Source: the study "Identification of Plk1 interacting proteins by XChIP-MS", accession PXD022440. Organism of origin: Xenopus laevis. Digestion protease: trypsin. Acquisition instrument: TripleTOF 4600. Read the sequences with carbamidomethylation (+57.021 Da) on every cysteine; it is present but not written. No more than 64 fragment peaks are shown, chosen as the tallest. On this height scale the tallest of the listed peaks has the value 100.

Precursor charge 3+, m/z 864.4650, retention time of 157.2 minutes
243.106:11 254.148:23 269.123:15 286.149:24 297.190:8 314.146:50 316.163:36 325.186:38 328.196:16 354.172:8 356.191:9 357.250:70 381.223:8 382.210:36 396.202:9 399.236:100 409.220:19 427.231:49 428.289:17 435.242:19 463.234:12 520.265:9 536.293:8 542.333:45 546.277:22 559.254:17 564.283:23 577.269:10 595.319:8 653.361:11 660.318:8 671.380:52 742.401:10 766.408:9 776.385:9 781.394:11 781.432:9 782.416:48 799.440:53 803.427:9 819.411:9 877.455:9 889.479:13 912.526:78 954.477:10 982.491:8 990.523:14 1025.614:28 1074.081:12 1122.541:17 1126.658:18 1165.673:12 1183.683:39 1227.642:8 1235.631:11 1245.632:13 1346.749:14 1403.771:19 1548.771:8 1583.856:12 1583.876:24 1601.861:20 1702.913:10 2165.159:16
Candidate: AGGAGIPAFFTPTGYGTLIQEGGAPIK (confidence 0.99)
PTMs: none
Explained intensity: 65%
Bonds covered: 17 of 26
Precursor neutral mass: 2590.373 Da
Assignments:
243.106 11 ?
254.148 23 ?
269.123 15 ?
286.149 24 ?
297.190 8 ?
314.146 50 b5
316.163 36 ?
325.186 38 ?
328.196 16 ?
354.172 8 ?
356.191 9 ?
357.250 70 y3
381.223 8 ?
382.210 36 ?
396.202 9 ?
399.236 100 a6
409.220 19 b6-H2O
427.231 49 b6
428.289 17 y4
435.242 19 ?
463.234 12 ?
520.265 9 ?
536.293 8 ?
542.333 45 y6
546.277 22 ?
559.254 17 ?
564.283 23 ?
577.269 10 internal PTGYGT
595.319 8 b8
653.361 11 y7-H2O
660.318 8 ?
671.380 52 y7
742.401 10 b9
766.408 9 ?
776.385 9 ?
781.394 11 ?
781.432 9 y8-H2O
782.416 48 y8-NH3
799.440 53 y8
803.427 9 ?
819.411 9 ?
877.455 9 ?
889.479 13 b10
912.526 78 y9
954.477 10 ?
982.491 8 ?
990.523 14 b11
1025.614 28 y10
1074.081 12 y21-H2O 2+
1122.541 17 ?
1126.658 18 y11
1165.673 12 y12-H2O
1183.683 39 y12
1227.642 8 b14-H2O
1235.631 11 ?
1245.632 13 b14
1346.749 14 y13
1403.771 19 y14
1548.771 8 b17-H2O
1583.856 12 y16-H2O
1583.876 24 ?
1601.861 20 y16
1702.913 10 y17
2165.159 16 y21